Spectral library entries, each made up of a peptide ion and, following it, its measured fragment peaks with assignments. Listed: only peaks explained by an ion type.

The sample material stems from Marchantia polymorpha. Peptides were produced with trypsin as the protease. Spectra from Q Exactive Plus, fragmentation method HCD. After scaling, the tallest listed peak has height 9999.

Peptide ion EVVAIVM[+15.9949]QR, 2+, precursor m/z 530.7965
- 201.123 = 9999 <a2>
- 733.399 = 7385 <y6>
- 549.280 = 7296 <y4>
- 175.119 = 6965 <y1>
- 229.117 = 6461 <b2>
- 662.359 = 4073 <y5>
- 310.175 = 3724 <b3-H2O>
- 832.474 = 3719 <y7>
- 669.398 = 3627 <y6-CH4SO>
- 598.369 = 3005 <y5-CH4SO>
- 768.469 = 2740 <y7-CH4SO>
- 102.055 = 2493 <a1>
- 211.107 = 2052 <b2-H2O>
- 485.282 = 2052 <y4-CH4SO>
- 101.071 = 1941 <immonium Q>
- 450.211 = 1782 <y3>
- 104.053 = 1723 <immonium M>
- 284.196 = 1475 <int VAI>
- 328.184 = 1404 <b3>
Conf.: 99%

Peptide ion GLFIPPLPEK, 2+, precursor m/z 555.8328
- 680.395 = 9999 <y6>
- 120.081 = 8183 <immonium F>
- 318.180 = 4604 <b3>
- 373.207 = 2138 <y3>
- 340.701 = 1948 <y6++>
- 143.117 = 1564 <a2>
- 233.164 = 1527 <int LF-CO>
- 171.112 = 1402 <b2>
- 308.196 = 1074 <int IPP>
- 583.343 = 917 <y5>
- 662.385 = 734 <y6-H2O>
- 793.478 = 705 <y7>
- 147.112 = 574 <y1>
- 129.102 = 482 <y1-H2O>
- 261.159 = 351 <int LF>
- 940.549 = 319 <y8>
- 403.269 = 298 <a4>
- 534.293 = 282 <int PPLPE>
- 227.102 = 233 <int PE>
- 211.143 = 233 <int IP>
- 486.290 = 228 <y4>
- 130.086 = 227 <y1-NH3>
- 183.148 = 223 <int IP-CO>
- 195.112 = 186 <int PP>
- 431.264 = 162 <b4>
- 355.197 = 161 <y3-H2O>
- 276.155 = 138 <y2>
- 405.248 = 106 <int PPLP>
Conf.: 99%

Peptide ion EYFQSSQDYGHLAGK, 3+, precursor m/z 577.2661
- 120.081 = 9999 <immonium F>
- 265.118 = 3830 <a2>
- 136.075 = 2453 <immonium Y>
- 637.295 = 1985 <y12-NH3++>
- 276.134 = 1930 <int FQ>
- 860.424 = 1654 <y8>
- 204.134 = 1562 <y2>
- 275.170 = 1489 <y3>
- 581.777 = 1428 <y11++>
- 101.071 = 1413 <immonium Q>
- 745.396 = 1274 <y7>
- 293.113 = 1086 <b2>
- 582.336 = 1000 <y6>
- 636.800 = 998 <y12-H2O++>
- 388.254 = 992 <y4>
- 486.234 = 977 <y9-NH3++>
- 1162.548 = 866 <y11>
- 129.102 = 801 <y1-H2O>
- 538.262 = 773 <y10++>
- 216.098 = 727 <int QS>
- 275.102 = 655 <b2-H2O>
- 147.113 = 536 <y1>
- 373.204 = 453 <y7++>
- 422.170 = 445 <b3-H2O>
- 1075.516 = 423 <y10>
- 525.315 = 419 <y5>
- 971.455 = 418 <y9-NH3>
- 485.739 = 394 <y9-H2O++>
- 573.268 = 376 <y11-NH3++>
- 147.076 = 360 <int SS-CO>
- 198.087 = 349 <int QS-H2O>
- 572.770 = 346 <y11-H2O++>
- 186.124 = 334 <y2-H2O>
- 418.156 = 309 <int SSQD>
- 331.124 = 307 <int SQD>
- 645.804 = 287 <y12++>
- 175.071 = 287 <int SS>
- 110.071 = 281 <immonium H>
- 439.197 = 277 <int YFQ>
- 244.092 = 272 <int QD>
Conf.: 99%